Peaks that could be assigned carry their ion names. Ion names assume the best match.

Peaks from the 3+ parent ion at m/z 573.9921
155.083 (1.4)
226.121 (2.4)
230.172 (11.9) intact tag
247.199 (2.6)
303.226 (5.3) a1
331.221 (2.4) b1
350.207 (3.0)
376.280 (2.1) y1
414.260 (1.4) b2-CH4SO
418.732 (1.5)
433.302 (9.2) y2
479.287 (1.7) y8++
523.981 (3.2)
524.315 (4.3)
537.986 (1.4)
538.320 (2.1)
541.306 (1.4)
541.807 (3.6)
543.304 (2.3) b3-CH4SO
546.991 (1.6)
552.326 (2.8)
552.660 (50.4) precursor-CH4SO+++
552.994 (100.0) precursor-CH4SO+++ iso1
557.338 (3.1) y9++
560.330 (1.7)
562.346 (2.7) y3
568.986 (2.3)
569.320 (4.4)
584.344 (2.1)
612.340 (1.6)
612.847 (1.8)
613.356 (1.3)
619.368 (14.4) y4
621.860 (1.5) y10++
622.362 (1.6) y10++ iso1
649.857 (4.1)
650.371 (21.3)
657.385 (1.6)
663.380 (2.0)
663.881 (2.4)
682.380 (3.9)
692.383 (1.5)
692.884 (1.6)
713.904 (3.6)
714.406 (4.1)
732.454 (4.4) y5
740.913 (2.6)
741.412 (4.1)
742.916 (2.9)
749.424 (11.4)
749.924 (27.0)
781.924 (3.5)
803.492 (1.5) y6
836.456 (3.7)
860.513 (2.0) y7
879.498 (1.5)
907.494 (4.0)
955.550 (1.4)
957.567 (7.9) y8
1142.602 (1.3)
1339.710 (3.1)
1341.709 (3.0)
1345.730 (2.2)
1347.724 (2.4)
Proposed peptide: [TMT6plex]-TM[Oxidation]ERPGALGEGK[TMT6plex] (99%)
Modifications: a TMT 6/10/11-plex tag on the N-terminus, oxidation on M2 and a TMT 6/10/11-plex tag on K12
Formula: C67[13C]8H128N18[15N]2O23S
Precursor error: +8.9 ppm
Share of listed intensity explained: 57%
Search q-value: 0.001
Stretches of unproven order: none

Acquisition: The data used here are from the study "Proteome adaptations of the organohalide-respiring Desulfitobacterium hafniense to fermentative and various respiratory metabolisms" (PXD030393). The sample originates from Desulfitobacterium hafniense DCB-2. Digestion protease: trypsin. Mass spectrometer: Orbitrap Fusion Lumos. Fragmentation method: HCD.